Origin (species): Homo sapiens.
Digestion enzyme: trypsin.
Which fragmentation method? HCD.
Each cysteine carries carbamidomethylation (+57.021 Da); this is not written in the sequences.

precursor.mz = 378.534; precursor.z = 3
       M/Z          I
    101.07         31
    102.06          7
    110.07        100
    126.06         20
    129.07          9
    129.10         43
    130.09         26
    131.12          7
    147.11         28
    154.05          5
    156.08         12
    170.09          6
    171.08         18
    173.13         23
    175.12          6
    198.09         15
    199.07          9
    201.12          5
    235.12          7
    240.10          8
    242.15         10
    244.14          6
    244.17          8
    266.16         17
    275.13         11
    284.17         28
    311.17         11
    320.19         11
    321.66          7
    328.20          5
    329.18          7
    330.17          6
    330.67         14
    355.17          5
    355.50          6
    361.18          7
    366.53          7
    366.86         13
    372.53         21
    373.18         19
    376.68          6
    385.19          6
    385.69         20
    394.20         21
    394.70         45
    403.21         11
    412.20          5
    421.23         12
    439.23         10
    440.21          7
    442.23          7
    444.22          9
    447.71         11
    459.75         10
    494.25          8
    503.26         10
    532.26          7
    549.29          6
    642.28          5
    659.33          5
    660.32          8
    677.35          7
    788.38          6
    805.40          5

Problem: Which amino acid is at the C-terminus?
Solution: Lysine (K)

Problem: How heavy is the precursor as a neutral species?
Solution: It comes to 1132.580 Da, via (m/z − 1.00728) × 3.

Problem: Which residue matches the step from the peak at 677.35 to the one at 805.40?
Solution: Delta = 128.05; match: glutamine (Q) (residue mass 128.06).

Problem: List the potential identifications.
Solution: QSLQQQHHK
Conf.: confident, 99%

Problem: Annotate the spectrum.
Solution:
101.07: a1+
110.07: immonium H
129.10: y1-H2O+
130.09: y1-NH3+
147.11: y1+
173.13: internal-SL-CO
198.09: b2-H2O+
199.07: b2-NH3+
201.12: internal-SL
242.15: internal-LQ
266.16: y2-H2O+
275.13: internal-HH
284.17: y2+
311.17: b3-H2O+
329.18: b3+
330.67: y5-NH3++
372.53: p-H2O+++
394.70: y6-NH3++
403.21: y6++
421.23: y3+
439.23: b4-H2O+
440.21: b4-NH3+
459.75: y7++
494.25: b8++
503.26: y8++
532.26: y4-NH3+
549.29: y4+
660.32: y5-NH3+
677.35: y5+
788.38: y6-NH3+
805.40: y6+